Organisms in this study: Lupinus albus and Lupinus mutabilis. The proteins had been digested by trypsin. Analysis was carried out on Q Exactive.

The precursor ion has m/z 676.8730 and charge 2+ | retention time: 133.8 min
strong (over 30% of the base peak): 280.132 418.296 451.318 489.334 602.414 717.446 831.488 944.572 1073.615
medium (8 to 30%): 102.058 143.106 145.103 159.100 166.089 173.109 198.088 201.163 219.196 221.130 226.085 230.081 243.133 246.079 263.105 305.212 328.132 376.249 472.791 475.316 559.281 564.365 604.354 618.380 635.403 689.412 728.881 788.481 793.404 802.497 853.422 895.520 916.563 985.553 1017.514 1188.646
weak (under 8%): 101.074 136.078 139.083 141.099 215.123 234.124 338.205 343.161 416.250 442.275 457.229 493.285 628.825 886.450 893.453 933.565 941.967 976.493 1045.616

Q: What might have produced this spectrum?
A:
1) [iTRAQ8plex]-LALDNLENF (0.99)

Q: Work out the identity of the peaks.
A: 166.09 -> y1; 243.13 -> int. LE; 263.11 -> y2-NH3; 280.13 -> y2; 305.21 -> intact tag; 343.16 -> int. LDN; 418.30 -> b1; 489.33 -> b2; 602.41 -> b3; 717.45 -> b4; 831.49 -> b5; 944.57 -> b6; 1045.62 -> a7; 1073.62 -> b7

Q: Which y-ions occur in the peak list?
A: y1 and y2.

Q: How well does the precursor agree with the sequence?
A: Referenced to the computed m/z of 676.8718, the error is +1.8 ppm.

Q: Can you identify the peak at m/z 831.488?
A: Identity of m/z 831.488: b5 - the first 5 residues (LALDN), charge 1+.

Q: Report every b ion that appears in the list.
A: b1, b2, b3, b4, b5, b6 and b7.